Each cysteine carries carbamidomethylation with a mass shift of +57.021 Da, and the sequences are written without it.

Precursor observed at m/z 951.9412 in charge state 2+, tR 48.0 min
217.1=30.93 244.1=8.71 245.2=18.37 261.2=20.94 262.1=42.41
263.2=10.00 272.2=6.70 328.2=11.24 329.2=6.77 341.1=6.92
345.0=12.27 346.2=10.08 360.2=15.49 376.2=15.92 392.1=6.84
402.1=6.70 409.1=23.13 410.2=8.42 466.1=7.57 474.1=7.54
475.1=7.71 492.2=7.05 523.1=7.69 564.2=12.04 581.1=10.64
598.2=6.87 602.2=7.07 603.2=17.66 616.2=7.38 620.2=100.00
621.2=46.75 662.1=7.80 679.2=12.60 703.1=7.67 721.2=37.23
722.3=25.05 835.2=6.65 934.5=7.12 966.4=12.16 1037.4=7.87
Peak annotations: [(261.2, "y2 +NK"), (376.2, "y3 +D"), (523.1, "y4 +F"), (620.2, "y5 +P"), (721.2, "y6 +T"), (262.1, "b2 +M(ox)N"), (409.1, "b3 +F"), (466.1, "b4 +G"), (679.2, "b6 +NV"), (602.2, "y5-H2O"), (603.2, "y5-NH3"), (392.1, "b3-NH3"), (244.1, "y2-NH3 or b2-H2O"), (410.2, "b3 iso1"), (621.2, "y5 iso1")]
Candidates, best first:
- M(ox)NFGNVSTAMITPFDNK (prob. 99%)
Chemical formula: C82H127N21O27S2
Monoisotopic mass: 1901.8652 Da
Precursor error: +1.4 ppm
Share of listed intensity explained: 57%
Bond coverage: 9 of 16
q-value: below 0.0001
Protein match: 4-hydroxy-tetrahydrodipicolinate synthase (dapA, Q04796)
Organism: Bacillus subtilis
Observed mass: 1901.868 Da

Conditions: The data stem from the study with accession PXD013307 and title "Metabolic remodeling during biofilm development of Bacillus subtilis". This sample is of Bacillus subtilis subsp. subtilis NCIB 3610 = ATCC 6051 = DSM 10 origin. Conditions of this sample: strain: NCIB 3610; material: pellicle biofilm cells; time: 28 h. Cleavage enzyme: trypsin. Fragmentation was carried out by HCD. Expect fragment mass errors of up to 0.5 m/z.